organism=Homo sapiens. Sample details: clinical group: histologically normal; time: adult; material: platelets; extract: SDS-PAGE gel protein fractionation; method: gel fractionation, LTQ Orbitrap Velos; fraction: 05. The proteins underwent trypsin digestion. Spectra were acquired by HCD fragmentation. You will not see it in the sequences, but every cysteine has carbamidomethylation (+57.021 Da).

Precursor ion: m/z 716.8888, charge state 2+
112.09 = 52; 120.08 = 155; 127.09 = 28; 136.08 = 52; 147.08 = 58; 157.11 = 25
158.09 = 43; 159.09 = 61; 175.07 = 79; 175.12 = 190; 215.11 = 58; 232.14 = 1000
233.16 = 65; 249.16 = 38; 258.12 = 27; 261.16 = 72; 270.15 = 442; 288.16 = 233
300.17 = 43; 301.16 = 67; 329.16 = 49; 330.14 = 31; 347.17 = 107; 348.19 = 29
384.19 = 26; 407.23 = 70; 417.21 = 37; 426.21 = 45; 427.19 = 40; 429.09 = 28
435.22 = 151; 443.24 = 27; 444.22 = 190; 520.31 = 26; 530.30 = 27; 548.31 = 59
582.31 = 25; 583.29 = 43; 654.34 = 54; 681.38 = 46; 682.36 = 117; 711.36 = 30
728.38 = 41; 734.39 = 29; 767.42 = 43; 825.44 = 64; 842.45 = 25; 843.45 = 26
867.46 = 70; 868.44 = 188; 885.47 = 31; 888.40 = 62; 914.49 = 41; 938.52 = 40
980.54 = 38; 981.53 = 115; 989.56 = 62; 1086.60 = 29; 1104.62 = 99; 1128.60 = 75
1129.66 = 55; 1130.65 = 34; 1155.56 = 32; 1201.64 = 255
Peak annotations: 175.12 -> y1 +R, 232.14 -> y2 +G, 347.17 -> y3 +N[Deamidated], 444.22 -> y4 +P, 885.47 -> y7 +WVR, 443.24 -> y7²⁺, 175.07 -> b2 +SS, 288.16 -> b3 +L, 435.22 -> b4 +F, 548.31 -> b5 +L, 734.39 -> b6 +W, 989.56 -> b8 +VR, 1086.60 -> b9 +P, 1201.64 -> b10 +N[Deamidated], 157.11 -> y1-H2O, 158.09 -> y1-NH3, 215.11 -> y2-NH3, 329.16 -> y3-H2O, 330.14 -> y3-NH3, 426.21 -> y4-H2O, 427.19 -> y4-NH3, 583.29 -> y5-NH3, 682.36 -> y6-NH3, 868.44 -> y7-NH3, 981.53 -> y8-NH3, 1128.60 -> y9-NH3, 270.15 -> b3-H2O, 417.21 -> b4-H2O, 530.30 -> b5-H2O, 147.08 -> a2, 407.23 -> a4, 520.31 -> a5, 233.16 -> int(LF-CO), 261.16 -> int(LF), 300.17 -> int(LW), 348.19 -> int(SLF), 112.09 -> imm. R-NH3, 120.08 -> imm. F, 159.09 -> imm. W
Proposed peptide: SSLFLWVRPN[Deamidated]GR (0.99)
PTMs: deamidation on N10; Chemical formula: C66H101N19O17; Calculated monoisotopic mass: 1431.7623 Da; Error: +0.5 ppm; Source protein: Platelet glycoprotein Ib alpha chain (GP1BA, P07359); Species: Homo sapiens; Precursor neutral mass: 1431.763 Da; Stretches of unproven order: V7-R8